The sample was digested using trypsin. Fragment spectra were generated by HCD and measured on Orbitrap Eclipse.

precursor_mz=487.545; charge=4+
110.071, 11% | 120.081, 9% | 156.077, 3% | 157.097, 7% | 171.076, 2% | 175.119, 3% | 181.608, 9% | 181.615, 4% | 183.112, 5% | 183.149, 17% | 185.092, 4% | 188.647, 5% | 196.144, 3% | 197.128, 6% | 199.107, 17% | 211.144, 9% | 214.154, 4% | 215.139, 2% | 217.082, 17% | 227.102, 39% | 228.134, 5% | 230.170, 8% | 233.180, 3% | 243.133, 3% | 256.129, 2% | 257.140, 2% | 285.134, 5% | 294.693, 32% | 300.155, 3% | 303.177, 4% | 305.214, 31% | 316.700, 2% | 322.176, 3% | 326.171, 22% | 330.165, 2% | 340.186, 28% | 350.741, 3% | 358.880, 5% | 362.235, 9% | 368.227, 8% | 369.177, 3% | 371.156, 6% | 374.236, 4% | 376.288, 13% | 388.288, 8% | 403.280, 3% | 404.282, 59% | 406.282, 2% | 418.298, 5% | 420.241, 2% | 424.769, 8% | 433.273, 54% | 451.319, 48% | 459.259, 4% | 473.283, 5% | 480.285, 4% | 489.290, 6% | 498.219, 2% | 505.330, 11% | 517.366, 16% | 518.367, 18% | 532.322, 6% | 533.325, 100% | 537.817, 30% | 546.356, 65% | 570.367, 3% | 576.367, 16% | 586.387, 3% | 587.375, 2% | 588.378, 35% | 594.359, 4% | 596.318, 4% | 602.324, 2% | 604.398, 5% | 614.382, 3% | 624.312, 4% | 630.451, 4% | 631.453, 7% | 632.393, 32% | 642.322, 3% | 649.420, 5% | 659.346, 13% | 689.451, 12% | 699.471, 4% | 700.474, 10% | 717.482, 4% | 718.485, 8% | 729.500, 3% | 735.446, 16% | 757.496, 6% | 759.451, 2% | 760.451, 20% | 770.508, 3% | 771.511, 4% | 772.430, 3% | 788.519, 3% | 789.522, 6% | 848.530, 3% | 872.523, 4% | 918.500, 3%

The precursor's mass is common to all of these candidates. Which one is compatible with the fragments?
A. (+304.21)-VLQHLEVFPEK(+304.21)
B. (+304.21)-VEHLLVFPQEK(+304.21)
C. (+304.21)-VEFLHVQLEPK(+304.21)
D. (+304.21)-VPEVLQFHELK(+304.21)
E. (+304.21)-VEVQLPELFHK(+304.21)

(+304.21)-VEVQLPELFHK(+304.21) (E).

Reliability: firm
Peak annotations: y(1)+ (451.319), y(2)+ (588.378), y(2)++ (294.693), y(3)+ (735.446), y(3)++ (368.227), y(4)+ (848.530), y(4)++ (424.769), y(5)++ (489.290), y(6)++ (537.817), y(6)+++ (358.880), y(7)++ (594.359), b(1)+ (404.282), b(2)+ (533.325), b(3)+ (632.393), b(4)+ (760.451), y(2)-H2O+ (570.367), y(5)-H2O++ (480.285), b(3)-H2O+ (614.382), a(1)+ (376.288), a(2)+ (505.330), a(3)+ (604.398), int. LP-CO (183.149), int. PE-CO (199.107), int. LP (211.144), int. EL-CO (215.139), int. PE (227.102), int. VQ (228.134), int. EL (243.133), int. FH-CO (257.140), int. FH (285.134), int. LPE-H2O (322.176), int. LPE (340.186), int. PELFH (624.312), immonium H (110.071), immonium F (120.081), whole tag (305.214)